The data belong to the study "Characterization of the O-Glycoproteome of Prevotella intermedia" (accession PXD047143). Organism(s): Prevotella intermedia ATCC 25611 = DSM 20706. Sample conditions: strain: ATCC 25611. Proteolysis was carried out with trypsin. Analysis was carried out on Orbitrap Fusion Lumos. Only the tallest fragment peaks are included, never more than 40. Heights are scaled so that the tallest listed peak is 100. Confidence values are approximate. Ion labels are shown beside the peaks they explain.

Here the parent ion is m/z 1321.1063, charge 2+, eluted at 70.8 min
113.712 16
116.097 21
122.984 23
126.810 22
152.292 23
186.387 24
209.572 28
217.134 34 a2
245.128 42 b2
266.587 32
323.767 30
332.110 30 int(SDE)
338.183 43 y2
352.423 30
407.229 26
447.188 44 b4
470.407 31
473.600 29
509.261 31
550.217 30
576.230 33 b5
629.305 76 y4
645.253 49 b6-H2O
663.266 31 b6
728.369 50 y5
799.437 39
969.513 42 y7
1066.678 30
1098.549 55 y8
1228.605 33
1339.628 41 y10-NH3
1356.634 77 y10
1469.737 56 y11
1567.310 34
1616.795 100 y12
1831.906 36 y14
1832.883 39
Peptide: (+26)-FASDESFSQFIEEELQVYQYR (90%)
PTMs: an acetaldehyde adduct on the N-terminus | Monoisotopic mass: 2640.2020 Da | Matched intensity: 60% | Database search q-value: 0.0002 | Observed mass: 2640.198 Da | Stretches of unproven order: F1-A2, S3-D4, S8-Q9, L15-Q16, Y18-Q19, Y20-R21